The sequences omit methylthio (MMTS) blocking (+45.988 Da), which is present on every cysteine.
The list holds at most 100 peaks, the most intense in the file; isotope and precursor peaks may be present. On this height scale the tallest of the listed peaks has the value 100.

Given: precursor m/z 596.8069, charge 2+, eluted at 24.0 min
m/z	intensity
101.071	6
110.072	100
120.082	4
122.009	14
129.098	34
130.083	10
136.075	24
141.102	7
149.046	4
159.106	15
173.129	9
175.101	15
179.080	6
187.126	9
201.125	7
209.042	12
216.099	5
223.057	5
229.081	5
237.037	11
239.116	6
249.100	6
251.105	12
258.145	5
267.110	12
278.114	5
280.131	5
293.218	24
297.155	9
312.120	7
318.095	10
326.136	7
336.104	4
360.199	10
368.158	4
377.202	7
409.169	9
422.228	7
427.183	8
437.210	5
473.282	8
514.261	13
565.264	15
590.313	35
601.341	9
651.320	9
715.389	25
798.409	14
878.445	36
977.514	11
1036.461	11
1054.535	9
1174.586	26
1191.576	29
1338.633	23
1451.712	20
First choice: QSVYNQIANR - 0.99
Modifications: none; Formula: C50H81N17O17; Monoisotopic mass: 1191.5996 Da; Explained intensity: 19%; Backbone bonds with an ion: 6 of 9; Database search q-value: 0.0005; Precursor neutral mass: 1191.599 Da; Order not shown by the fragments: Q1-S2, A8-R10
Fragment ions:
m/z 878.445: y7
m/z 715.389: y6
m/z 136.075: Imm-Y
m/z 977.514: y8
m/z 360.199: y3
m/z 297.155: b3-H2O
m/z 601.341: y5
m/z 473.282: y4
m/z 101.071: a1
m/z 216.099: b2

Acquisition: Species: Arabidopsis thaliana. Sample details: extract: anti-GFP immunoprecipitation. Proteins were digested with trypsin. Run on Orbitrap Exploris 480.